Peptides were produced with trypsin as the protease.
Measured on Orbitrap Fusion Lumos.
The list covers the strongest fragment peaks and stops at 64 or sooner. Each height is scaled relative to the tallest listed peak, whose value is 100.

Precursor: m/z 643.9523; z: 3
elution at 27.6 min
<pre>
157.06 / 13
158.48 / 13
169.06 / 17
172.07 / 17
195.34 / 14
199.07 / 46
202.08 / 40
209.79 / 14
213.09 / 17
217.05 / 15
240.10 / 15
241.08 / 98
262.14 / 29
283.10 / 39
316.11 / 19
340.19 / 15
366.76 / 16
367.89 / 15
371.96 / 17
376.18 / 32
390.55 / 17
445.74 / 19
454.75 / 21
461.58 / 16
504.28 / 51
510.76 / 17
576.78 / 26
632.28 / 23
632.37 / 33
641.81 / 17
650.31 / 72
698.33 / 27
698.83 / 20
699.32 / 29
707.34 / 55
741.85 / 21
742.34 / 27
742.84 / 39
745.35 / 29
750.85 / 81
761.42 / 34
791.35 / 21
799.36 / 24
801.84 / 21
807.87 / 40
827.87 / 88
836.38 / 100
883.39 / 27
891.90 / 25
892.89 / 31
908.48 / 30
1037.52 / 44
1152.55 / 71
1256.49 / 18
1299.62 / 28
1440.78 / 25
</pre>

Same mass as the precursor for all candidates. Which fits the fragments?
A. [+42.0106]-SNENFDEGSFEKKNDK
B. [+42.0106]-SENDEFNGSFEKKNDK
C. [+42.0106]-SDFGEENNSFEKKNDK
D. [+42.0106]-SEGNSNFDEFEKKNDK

[+42.0106]-SEGNSNFDEFEKKNDK (D).

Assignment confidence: near certain
Ion assignments: {"int GN": 172.07, "int NS": 202.08, "b2-H2O": 241.08, "y2": 262.14, "b3": 316.11, "y3": 376.18, "y7-H2O(2+)": 445.74, "y7(2+)": 454.75, "y4": 504.28, "y9(2+)": 576.78, "y5": 632.37, "y10-NH3(2+)": 641.81, "y10(2+)": 650.31, "y11-H2O(2+)": 698.33, "y11-NH3(2+)": 698.83, "y11-NH3(2+) 13C": 699.32, "y11(2+)": 707.34, "y12-H2O(2+)": 741.85, "y12-NH3(2+)": 742.34, "y12-NH3(2+) 13C": 742.84, "y12(2+)": 750.85, "y6": 761.42, "y13-NH3(2+)": 799.36, "y13(2+)": 807.87, "y14-NH3(2+)": 827.87, "y14(2+)": 836.38, "y15-H2O(2+)": 891.90, "y7": 908.48, "y8": 1037.52, "y9": 1152.55, "y10": 1299.62}